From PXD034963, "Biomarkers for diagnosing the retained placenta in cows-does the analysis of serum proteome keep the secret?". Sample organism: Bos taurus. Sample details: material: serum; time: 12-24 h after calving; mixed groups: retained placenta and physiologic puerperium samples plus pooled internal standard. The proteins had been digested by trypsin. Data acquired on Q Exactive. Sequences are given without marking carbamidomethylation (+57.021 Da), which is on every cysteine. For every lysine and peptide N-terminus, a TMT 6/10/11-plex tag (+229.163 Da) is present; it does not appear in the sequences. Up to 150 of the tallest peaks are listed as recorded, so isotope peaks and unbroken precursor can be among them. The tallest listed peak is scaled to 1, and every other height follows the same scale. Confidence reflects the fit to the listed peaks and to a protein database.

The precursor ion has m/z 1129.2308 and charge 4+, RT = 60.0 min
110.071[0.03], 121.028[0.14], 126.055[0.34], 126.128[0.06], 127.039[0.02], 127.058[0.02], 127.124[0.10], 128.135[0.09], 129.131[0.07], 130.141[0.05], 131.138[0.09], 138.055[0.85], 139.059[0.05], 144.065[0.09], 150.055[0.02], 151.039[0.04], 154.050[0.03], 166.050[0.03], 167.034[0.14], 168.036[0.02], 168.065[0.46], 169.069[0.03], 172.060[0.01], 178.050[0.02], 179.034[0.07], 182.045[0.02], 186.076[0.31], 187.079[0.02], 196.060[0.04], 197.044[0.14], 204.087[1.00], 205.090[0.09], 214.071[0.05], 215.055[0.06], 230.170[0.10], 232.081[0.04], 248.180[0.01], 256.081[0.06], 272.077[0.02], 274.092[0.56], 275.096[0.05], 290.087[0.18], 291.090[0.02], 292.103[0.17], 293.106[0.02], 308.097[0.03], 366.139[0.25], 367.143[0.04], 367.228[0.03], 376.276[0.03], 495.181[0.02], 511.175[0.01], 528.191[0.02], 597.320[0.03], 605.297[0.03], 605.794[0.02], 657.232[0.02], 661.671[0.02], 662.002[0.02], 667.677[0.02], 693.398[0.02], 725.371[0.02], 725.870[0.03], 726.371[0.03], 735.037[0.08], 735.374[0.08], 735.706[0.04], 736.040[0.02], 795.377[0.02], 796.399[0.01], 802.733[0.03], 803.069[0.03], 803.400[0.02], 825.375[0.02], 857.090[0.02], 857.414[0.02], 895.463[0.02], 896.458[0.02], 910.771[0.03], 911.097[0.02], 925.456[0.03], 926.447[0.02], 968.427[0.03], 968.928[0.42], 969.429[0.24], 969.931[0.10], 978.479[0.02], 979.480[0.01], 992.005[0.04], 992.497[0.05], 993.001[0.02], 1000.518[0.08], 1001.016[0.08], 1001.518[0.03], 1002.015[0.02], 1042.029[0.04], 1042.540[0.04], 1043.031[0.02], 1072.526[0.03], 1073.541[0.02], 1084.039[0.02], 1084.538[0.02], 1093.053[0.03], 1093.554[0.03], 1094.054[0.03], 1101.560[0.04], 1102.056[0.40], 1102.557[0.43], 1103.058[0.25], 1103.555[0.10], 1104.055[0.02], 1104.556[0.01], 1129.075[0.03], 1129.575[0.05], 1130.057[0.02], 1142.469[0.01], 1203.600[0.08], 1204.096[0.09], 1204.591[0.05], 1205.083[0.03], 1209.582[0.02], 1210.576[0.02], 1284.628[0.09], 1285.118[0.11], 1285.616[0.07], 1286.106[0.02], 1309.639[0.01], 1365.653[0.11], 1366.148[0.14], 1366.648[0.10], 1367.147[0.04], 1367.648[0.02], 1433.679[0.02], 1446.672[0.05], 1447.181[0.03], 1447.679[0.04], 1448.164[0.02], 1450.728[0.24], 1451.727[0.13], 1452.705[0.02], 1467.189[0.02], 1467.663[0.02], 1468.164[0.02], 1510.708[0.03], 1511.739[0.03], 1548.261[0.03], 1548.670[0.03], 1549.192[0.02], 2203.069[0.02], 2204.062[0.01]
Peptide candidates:
1. HTEQAEFHVSDN[Glycan:HexNAc4Hex5NeuAc2NeuGc1]K selected as M+2 (confidence 90%)
Molecular formula: C176[13C]8H289N29[15N]2O98
Calculated mass: 4510.8793 Da
Bonds covered: 9 of 12
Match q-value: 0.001
Residues whose order the peaks leave open: T2-E3, V9-D11
What each peak is:
376.276  y1
367.228  b1
597.320  b3
725.371  b4
796.399  b5
925.456  b6
1072.526  b7
1209.582  b8
605.297  b8 2+
1510.708  b11
138.055  HexNAc fragment oxonium
144.065  HexNAc fragment oxonium
168.065  HexNAc-2H2O oxonium
186.076  HexNAc-H2O oxonium
204.087  HexNAc oxonium
274.092  NeuAc-H2O oxonium
290.087  NeuGc-H2O oxonium
292.103  NeuAc oxonium
308.097  NeuGc oxonium
366.139  HexHexNAc oxonium
528.191  Hex2HexNAc oxonium
657.232  HexHexNAcNeuAc oxonium
735.037  Y1 3+
802.733  Y2 3+
910.771  Y4 3+
1000.518  Y0 2+
1102.056  Y1 2+
1203.600  Y2 2+
1284.628  Y3 2+
1365.653  Y4 2+
1446.672  Y5 2+
2203.069  Y1
110.071  imm H
230.170  cleaved tag
126.128  reporter ion
127.124  reporter ion
128.135  reporter ion
129.131  reporter ion
130.141  reporter ion
131.138  reporter ion
139.059  HexNAc fragment oxonium 13C
169.069  HexNAc-2H2O oxonium 13C
187.079  HexNAc-H2O oxonium 13C
205.090  HexNAc oxonium 13C
275.096  NeuAc-H2O oxonium 13C
291.090  NeuGc-H2O oxonium 13C
293.106  NeuAc oxonium 13C
367.143  HexHexNAc oxonium 13C
605.794  b8 2+ 13C
726.371  b4 13C
735.374  Y1 3+ 13C
735.706  Y1 3+ 13C2
736.040  Y1 3+ 13C3
803.069  Y2 3+ 13C
803.400  Y2 3+ 13C2
1001.016  Y0 2+ 13C
1001.518  Y0 2+ 13C2
1002.015  Y0 2+ 13C3
1102.557  Y1 2+ 13C
1103.058  Y1 2+ 13C2
1103.555  Y1 2+ 13C3
1204.096  Y2 2+ 13C
1204.591  Y2 2+ 13C2
1205.083  Y2 2+ 13C3
1210.576  b8 13C
1366.148  Y4 2+ 13C
1366.648  Y4 2+ 13C2
1367.147  Y4 2+ 13C3
1447.181  Y5 2+ 13C
1447.679  Y5 2+ 13C2
2204.062  Y1 13C